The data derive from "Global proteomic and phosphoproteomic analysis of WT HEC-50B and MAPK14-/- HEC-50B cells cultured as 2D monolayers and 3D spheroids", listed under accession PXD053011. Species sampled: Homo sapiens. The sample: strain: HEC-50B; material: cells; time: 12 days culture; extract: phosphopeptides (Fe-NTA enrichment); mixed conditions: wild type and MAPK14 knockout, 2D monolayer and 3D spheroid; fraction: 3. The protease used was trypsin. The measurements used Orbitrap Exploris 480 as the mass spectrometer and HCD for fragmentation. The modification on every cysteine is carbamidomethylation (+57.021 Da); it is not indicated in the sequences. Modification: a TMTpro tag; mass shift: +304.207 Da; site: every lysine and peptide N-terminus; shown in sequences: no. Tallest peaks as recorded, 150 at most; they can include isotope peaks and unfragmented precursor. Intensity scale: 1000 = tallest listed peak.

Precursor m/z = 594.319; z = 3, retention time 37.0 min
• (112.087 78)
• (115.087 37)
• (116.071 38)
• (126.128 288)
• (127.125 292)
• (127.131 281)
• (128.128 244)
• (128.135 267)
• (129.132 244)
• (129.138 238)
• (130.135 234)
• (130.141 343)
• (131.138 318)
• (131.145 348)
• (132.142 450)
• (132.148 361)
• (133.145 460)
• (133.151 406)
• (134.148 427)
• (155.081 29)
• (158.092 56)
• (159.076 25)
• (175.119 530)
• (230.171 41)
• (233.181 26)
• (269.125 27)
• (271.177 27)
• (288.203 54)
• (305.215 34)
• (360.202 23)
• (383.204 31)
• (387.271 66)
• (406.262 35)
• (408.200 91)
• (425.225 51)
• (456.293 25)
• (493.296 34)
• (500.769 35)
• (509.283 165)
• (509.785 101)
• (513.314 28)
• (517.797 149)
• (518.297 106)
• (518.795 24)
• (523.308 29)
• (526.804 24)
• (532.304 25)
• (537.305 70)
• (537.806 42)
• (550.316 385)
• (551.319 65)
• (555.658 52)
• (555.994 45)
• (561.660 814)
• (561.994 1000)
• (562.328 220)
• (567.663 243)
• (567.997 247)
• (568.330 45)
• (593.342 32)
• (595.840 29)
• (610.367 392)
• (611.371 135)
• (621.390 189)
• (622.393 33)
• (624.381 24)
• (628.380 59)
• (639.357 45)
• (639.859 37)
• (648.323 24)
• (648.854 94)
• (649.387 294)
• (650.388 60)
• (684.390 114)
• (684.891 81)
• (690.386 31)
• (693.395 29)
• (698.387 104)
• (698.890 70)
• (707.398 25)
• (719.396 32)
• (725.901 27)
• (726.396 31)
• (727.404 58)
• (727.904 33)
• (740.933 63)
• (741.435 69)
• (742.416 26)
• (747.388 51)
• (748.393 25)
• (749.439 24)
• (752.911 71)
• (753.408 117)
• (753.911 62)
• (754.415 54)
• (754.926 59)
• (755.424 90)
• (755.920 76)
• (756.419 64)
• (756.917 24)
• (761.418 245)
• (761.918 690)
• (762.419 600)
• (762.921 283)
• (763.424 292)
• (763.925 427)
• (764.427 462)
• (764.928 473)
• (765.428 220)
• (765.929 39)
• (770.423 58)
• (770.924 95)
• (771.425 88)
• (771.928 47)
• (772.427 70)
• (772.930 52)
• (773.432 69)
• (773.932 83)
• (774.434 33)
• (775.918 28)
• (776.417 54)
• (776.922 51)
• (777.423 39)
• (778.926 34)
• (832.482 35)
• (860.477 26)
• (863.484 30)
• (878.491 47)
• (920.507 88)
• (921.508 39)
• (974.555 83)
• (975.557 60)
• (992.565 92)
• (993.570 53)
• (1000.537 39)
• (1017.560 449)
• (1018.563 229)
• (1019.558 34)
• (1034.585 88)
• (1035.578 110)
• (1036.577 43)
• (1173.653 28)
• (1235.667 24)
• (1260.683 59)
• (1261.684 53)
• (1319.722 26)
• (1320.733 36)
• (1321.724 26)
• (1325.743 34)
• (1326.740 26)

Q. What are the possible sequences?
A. TSGVPGNRPGS[Phospho]VIR
Certainty: almost certain, 99%
Lower-ranked matches: none in contention

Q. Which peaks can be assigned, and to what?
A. imm R-NH3 = 112.087, reporter = 126.128, reporter = 127.125, reporter = 127.131, reporter = 128.128, reporter = 128.135, reporter = 129.132, reporter = 129.138, reporter = 130.135, reporter = 130.141, reporter = 131.138, reporter = 131.145, reporter = 132.142, reporter = 132.148, reporter = 133.145, reporter = 133.151, reporter = 134.148, y1-NH3 = 158.092, y1 = 175.119, y4-NH3²⁺ = 269.125, y2-NH3 = 271.177, y2 = 288.203, intact tag = 305.215, y3 = 387.271, b1 = 406.262, internal PGNR = 425.225, y4-H3PO4 = 456.293, b2 = 493.296, y5-H3PO4 = 513.314, y10-H3PO4²⁺ = 517.797, y10-H3PO4²⁺+i = 518.297, y10-H3PO4²⁺+2i = 518.795, b3-H2O = 532.304, b8²⁺ = 537.305, b8²⁺+i = 537.806, b3 = 550.316, b3+i = 551.319, parent-H3PO4³⁺ = 561.660, parent-H3PO4³⁺+i = 561.994, parent-H3PO4³⁺+2i = 562.328, y6-H3PO4 = 610.367, y6-H3PO4+i = 611.371, a4 = 621.390, a4+i = 622.393, y13-H3PO4²⁺ = 639.357, y13-H3PO4²⁺+i = 639.859, b11-H3PO4²⁺ = 648.854, b4 = 649.387, b4+i = 650.388, b12-H3PO4²⁺ = 698.387, b12-H3PO4²⁺+i = 698.890, b13-H3PO4²⁺ = 754.926, b13-H3PO4²⁺+i = 755.424, b13-H3PO4²⁺+2i = 755.920, b13-H3PO4²⁺+3i = 756.419, y10-H3PO4 = 1034.585

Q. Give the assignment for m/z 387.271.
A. m/z 387.271 is assigned as y3, that is, the last 3 residues (VIR), charge 1+.

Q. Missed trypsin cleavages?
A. No missed cleavages.

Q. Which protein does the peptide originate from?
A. C-Jun-amino-terminal kinase-interacting protein 4 (SPAG9, O60271), residues 1178 to 1191.